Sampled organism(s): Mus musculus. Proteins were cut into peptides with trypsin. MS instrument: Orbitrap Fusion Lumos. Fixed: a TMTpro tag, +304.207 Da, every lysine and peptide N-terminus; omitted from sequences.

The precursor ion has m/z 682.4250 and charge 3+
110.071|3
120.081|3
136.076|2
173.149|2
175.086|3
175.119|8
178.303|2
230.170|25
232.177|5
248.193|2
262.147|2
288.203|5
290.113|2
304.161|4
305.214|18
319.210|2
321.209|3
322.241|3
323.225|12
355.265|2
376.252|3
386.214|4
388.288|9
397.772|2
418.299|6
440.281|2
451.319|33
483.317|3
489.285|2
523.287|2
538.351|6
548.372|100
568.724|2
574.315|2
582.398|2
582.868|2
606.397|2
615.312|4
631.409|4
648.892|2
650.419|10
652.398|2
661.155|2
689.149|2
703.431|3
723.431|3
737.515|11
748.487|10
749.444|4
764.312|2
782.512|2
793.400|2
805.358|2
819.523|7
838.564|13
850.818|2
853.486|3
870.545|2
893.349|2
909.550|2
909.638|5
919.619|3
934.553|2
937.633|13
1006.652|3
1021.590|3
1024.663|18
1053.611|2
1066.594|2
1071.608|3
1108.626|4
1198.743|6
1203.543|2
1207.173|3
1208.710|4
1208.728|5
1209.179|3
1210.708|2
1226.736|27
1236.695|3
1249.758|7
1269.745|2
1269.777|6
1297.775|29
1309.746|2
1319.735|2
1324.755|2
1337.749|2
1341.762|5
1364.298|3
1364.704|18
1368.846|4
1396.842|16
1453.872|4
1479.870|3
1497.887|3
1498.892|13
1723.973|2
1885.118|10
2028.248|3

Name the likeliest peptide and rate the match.
KTVSW(ox)AVTPK [0.90]

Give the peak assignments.
y2 at 548.37, y1 at 451.32, b6 at 1297.78, b5 at 1226.74, intact tag at 305.21, b4 at 1024.66, b7 at 1396.84, b3 at 937.63, b2 at 838.56, b1 at 737.52, y4 at 748.49, y5 at 819.52, a6 at 1269.78, a5 at 1198.74, b5-H2O at 1208.73, a3 at 909.64, b8²⁺ at 749.44, y7 at 1108.63, a7 at 1368.85, y3-H2O at 631.41, b8 at 1497.89, b8-H2O at 1479.87, b4-H2O at 1006.65, y6 at 1021.59, b3-H2O at 919.62, int SW(ox) at 290.11

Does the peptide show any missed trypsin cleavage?
n = 1; after K1.

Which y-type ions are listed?
y1, y2, y4, y5, y6 and y7.

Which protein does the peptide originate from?
Pregnancy zone protein (Pzp, Q61838), residues 866 to 875.